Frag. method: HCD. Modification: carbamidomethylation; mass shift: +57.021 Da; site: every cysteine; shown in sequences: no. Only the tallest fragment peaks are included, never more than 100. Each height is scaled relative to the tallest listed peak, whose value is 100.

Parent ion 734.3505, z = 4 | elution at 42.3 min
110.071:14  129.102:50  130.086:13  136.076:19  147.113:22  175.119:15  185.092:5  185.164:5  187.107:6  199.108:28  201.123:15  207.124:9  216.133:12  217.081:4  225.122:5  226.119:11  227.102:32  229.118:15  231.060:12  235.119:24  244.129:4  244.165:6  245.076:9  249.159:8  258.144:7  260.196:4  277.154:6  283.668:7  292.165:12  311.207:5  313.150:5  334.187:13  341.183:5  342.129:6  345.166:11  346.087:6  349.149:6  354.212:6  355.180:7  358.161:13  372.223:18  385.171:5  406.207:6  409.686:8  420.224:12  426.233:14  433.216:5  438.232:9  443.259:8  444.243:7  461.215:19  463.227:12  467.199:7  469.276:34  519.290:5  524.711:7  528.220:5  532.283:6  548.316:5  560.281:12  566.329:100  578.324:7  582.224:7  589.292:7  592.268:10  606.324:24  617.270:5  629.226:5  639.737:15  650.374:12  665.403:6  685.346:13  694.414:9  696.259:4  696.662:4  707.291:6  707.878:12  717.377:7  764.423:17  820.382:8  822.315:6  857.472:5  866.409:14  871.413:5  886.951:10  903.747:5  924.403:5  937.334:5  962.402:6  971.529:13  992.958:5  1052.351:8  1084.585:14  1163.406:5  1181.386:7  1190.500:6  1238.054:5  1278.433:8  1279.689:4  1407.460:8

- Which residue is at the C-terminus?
  K (lysine).

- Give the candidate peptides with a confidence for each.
  PEPHVEEDDDDELDSKLNYKPPPQK
ID confidence: high

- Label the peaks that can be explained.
  - y1, 147.113
- y3, 372.223
- y4, 469.276
- y5, 566.329
- y5++, 283.668
- y6, 694.414
- y8, 971.529
- y11++, 650.374
- y12++, 707.878
- y13++, 764.423
- b2, 227.102
- b4, 461.215
- b5, 560.281
- b6++, 345.166
- b7++, 409.686
- b8++, 467.199
- b9++, 524.711
- b10++, 582.224
- b11++, 639.737
- y1-H2O, 129.102
- y1-NH3, 130.086
- y2-NH3, 258.144
- y3-H2O, 354.212
- a2, 199.108
- a4, 433.216
- a5, 532.283
- internal-VE-CO, 201.123
- internal-PH-CO, 207.124
- internal-SK, 216.133
- internal-ED-CO, 217.081
- internal-PQ, 226.119
- internal-VE, 229.118
- internal-DD, 231.060
- internal-PH, 235.119
- internal-ED, 245.076
- internal-YK, 292.165
- internal-PHV, 334.187
- internal-DDD, 346.087
- internal-VEE, 358.161
- internal-NYK, 406.207
- internal-PPPQ, 420.224
- internal-SKLN, 443.259
- internal-LDSK, 444.243
- internal-EPHV, 463.227
- internal-KLNY, 519.290
- internal-PHVEE, 592.268
- immonium H, 110.071
- immonium Y, 136.076

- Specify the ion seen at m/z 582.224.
  m/z 582.224 corresponds to b10++, i.e. the first 10 residues (PEPHVEEDDD), charge 2+.

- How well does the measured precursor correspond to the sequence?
  Since the calculated m/z is 734.3464, the error works out to +5.5 ppm.

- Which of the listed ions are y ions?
  y1, y3, y4, y5, y6, y8, y11, y12 and y13.